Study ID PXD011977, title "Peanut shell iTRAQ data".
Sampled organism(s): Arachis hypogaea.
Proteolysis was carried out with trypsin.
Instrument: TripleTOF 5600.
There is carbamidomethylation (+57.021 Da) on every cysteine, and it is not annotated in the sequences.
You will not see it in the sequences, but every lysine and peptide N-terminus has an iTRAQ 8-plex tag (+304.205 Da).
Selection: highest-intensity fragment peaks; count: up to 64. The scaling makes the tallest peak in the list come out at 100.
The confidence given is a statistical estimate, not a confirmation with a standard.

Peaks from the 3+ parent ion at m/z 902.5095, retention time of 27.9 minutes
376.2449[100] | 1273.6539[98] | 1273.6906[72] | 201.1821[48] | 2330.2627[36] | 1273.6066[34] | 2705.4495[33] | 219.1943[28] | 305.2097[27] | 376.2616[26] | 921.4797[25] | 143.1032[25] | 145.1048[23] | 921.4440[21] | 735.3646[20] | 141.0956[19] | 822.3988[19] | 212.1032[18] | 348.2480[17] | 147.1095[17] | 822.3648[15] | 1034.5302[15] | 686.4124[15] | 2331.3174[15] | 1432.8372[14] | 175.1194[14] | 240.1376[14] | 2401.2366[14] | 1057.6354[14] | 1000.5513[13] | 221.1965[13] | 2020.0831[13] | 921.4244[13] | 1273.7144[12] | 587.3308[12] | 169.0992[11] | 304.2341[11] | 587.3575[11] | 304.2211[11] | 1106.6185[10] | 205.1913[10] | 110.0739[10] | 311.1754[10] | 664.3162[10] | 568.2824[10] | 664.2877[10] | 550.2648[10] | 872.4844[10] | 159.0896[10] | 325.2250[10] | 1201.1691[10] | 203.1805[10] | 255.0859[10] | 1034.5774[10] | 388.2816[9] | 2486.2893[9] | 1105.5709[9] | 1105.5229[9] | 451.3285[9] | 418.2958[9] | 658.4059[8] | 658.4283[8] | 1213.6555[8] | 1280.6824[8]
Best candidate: APNVWAGKPAAIVSAGGGFGGGR 0.99
Elemental formula: C108[13C]14H193N35[15N]2O32 | Calculated monoisotopic mass: 2704.5023 Da
Peak identities: 175.12 y1, 550.26 y6, 664.32 y8, 735.36 y9, 822.40 y10, 921.44 y11, 1034.53 y12, 1105.57 y13, 1273.65 y15, 2020.08 y19, 2330.26 y22, 376.24 b1, 587.33 b3, 686.41 b4, 872.48 b5, 1000.55 b7, 1432.84 b8, 348.25 a1, 568.28 PNVWA internal, 159.09 imm(W), 305.21 cleaved tag